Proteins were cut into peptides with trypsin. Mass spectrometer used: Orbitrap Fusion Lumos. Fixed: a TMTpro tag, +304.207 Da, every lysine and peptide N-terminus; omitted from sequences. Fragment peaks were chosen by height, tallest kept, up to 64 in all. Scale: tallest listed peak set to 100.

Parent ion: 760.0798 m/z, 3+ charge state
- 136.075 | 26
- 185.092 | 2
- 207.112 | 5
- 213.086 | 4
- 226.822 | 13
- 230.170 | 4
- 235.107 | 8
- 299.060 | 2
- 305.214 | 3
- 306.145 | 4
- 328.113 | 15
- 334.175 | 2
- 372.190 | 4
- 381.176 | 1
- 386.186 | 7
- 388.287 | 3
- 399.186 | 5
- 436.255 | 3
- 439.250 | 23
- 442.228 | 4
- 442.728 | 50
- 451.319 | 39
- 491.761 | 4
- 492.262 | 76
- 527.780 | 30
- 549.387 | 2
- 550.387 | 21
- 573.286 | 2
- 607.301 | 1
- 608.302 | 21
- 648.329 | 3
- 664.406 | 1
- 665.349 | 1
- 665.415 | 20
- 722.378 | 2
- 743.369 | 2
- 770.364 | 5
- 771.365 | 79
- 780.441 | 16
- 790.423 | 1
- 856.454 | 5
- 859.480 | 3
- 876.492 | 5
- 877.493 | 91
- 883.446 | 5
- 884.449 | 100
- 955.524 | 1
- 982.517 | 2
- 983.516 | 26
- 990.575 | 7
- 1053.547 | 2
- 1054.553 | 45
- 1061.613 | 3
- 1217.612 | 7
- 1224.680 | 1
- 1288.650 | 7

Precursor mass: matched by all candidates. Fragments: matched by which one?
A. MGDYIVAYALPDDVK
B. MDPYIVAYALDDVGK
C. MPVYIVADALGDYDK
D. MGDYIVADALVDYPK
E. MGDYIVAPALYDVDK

Choose A, MGDYIVAYALPDDVK.

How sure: 99%
Assigned peaks: 136.075 is Imm-Y | 185.092 is internal PD-CO | 207.112 is internal AY-CO | 213.086 is internal PD | 235.107 is internal AY | 305.214 is whole tag | 306.145 is internal AYA | 328.113 is internal PDD | 334.175 is internal VAY | 436.255 is b1 | 439.250 is y5++ | 451.319 is y1 | 550.387 is y2 | 608.302 is b3 | 665.415 is y3 | 743.369 is a4 | 771.365 is b4 | 780.441 is y4 | 856.454 is a5 | 859.480 is y5-H2O | 877.493 is y5 | 884.449 is b5 | 955.524 is a6 | 983.516 is b6 | 990.575 is y6 | 1054.553 is b7 | 1061.613 is y7 | 1217.612 is b8 | 1224.680 is y8 | 1288.650 is b9